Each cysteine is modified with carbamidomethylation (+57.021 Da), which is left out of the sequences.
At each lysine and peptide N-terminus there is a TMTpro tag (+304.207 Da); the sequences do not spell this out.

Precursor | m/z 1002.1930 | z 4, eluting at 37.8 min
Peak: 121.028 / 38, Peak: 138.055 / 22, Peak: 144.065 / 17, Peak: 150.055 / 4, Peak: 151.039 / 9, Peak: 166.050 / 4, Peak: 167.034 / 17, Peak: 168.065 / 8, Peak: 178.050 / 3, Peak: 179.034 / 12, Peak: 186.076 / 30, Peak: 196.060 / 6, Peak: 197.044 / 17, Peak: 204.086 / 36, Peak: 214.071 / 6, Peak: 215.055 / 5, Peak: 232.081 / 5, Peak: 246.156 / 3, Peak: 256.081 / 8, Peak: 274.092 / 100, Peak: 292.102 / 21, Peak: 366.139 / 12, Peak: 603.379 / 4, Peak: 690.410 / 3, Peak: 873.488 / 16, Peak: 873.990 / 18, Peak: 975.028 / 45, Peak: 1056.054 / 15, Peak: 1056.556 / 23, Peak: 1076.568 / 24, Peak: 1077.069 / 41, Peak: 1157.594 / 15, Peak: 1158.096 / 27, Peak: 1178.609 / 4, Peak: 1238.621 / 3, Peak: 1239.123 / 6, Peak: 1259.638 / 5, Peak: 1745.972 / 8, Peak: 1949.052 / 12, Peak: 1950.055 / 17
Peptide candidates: unidentified

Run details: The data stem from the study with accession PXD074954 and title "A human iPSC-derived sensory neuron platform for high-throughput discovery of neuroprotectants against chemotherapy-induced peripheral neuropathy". Sample: Homo sapiens. SDS lysis, reduction/alkylation, methanol/chloroform precipitation, Lys-C/trypsin digestion, Fe-NTA phosphopeptide enrichment, TMTpro 18plex labelling, high-pH reversed-phase fractionation into 24 fractions, LC-MS/MS on Orbitrap Ascend. The sample: run type: fraction series; extract: Fe-NTA phosphopeptide enrichment; fraction: 7. Digested with trypsin. Tandem mass spectra were obtained on Orbitrap Ascend by means of HCD fragmentation.